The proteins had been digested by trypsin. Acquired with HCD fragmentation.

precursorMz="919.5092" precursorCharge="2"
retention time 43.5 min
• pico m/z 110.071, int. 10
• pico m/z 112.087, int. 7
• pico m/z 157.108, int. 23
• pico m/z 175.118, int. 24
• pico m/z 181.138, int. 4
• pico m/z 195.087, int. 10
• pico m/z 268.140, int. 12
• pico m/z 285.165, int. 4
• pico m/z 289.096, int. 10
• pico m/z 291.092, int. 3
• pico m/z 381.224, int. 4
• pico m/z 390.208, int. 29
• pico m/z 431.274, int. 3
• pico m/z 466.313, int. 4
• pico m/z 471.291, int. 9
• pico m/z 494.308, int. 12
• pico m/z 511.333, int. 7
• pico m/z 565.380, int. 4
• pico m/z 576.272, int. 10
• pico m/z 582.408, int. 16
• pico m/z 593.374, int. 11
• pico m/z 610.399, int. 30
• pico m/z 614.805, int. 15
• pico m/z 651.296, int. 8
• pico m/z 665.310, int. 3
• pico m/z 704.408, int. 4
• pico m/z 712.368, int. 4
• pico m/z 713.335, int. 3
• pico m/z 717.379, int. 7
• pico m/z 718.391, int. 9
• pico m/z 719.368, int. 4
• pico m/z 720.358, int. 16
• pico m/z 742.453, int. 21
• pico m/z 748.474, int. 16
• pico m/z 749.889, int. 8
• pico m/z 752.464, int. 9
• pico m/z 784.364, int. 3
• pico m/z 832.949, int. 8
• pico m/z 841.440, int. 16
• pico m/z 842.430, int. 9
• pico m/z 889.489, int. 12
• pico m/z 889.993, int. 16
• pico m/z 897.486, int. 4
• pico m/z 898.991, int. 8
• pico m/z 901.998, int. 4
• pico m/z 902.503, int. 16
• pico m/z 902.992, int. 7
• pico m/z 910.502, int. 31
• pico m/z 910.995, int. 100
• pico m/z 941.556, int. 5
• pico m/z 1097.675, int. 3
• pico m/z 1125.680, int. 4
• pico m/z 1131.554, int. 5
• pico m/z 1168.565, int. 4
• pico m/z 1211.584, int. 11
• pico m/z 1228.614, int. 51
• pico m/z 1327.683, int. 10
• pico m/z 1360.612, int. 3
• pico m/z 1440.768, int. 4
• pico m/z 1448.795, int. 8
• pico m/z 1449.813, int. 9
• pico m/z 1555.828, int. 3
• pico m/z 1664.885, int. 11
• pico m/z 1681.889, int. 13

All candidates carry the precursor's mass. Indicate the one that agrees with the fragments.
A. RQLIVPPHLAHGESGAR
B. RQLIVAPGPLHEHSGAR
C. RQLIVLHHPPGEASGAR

A, peptide RQLIVPPHLAHGESGAR. Ion matches (b and y): 18 for A, 11 for B and 11 for C.

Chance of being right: 99%
Marked peaks: 110.071 [imm H]; 112.087 [imm R-NH3]; 157.108 [y1-H2O]; 175.118 [y1]; 195.087 [HG internal]; 268.140 [b2-NH3]; 285.165 [b2]; 381.224 [b3-NH3]; 390.208 [y4]; 471.291 [b8 2+]; 494.308 [b4-NH3]; 511.333 [b4]; 576.272 [y6]; 582.408 [a5]; 593.374 [b5-NH3]; 610.399 [b5]; 614.805 [y12 2+]; 712.368 [y14-NH3 2+]; 713.335 [y7]; 784.364 [y8]; 832.949 [y16-NH3 2+]; 841.440 [y16 2+]; 910.502 [precursor-H2O 2+]; 910.995 [precursor-NH3 2+]; 941.556 [b8]; 1125.680 [b10]; 1131.554 [y11]; 1211.584 [y12-NH3]; 1228.614 [y12]; 1327.683 [y13]; 1440.768 [y14]; 1448.795 [b13]; 1664.885 [y16-NH3]; 1681.889 [y16]